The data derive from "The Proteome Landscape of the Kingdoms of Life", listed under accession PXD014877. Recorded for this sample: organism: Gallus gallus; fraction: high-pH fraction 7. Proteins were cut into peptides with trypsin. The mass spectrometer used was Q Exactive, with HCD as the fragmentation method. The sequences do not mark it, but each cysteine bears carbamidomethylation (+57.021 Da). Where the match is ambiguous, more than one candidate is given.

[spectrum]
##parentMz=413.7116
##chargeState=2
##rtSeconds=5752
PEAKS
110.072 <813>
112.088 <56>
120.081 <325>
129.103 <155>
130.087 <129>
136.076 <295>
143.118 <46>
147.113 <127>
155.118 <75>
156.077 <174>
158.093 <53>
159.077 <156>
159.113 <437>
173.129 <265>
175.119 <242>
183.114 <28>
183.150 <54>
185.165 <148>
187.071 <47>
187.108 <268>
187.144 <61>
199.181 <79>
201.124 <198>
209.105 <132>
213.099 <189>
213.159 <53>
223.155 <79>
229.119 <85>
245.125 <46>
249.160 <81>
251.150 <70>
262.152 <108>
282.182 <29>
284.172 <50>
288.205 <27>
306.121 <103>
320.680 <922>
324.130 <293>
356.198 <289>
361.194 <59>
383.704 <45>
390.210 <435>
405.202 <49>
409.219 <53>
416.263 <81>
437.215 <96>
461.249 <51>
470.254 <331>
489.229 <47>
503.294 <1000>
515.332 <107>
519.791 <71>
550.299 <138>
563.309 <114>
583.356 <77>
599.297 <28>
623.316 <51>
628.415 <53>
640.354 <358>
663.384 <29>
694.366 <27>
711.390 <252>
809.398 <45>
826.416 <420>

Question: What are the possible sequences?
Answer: {"DAHLQSR": 0.99}

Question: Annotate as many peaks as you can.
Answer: [(175.119, "y1"), (262.152, "y2"), (390.210, "y3"), (503.294, "y4"), (640.354, "y5"), (320.680, "y5++"), (711.390, "y6"), (356.198, "y6++"), (187.071, "b2"), (324.130, "b3"), (437.215, "b4"), (158.093, "y1-NH3"), (245.125, "y2-NH3"), (694.366, "y6-NH3"), (306.121, "b3-H2O"), (159.077, "a2"), (409.219, "a4"), (405.202, "p-NH3++"), (826.416, "p"), (209.105, "int AH"), (223.155, "int HL-CO"), (251.150, "int HL"), (110.072, "immonium H"), (112.088, "immonium R-NH3")]

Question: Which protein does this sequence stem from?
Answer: Eukaryotic translation elongation factor 1 gamma (A0A8V0X0T8, Gallus gallus), residues 230 to 236; the same sequence is also encoded elsewhere (other genes: 7).

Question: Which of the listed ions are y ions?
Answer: y1, y2, y3, y4, y5 and y6.

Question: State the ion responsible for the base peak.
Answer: The ion y4 accounts for m/z 503.294: the last 4 residues (LQSR), charge 1+.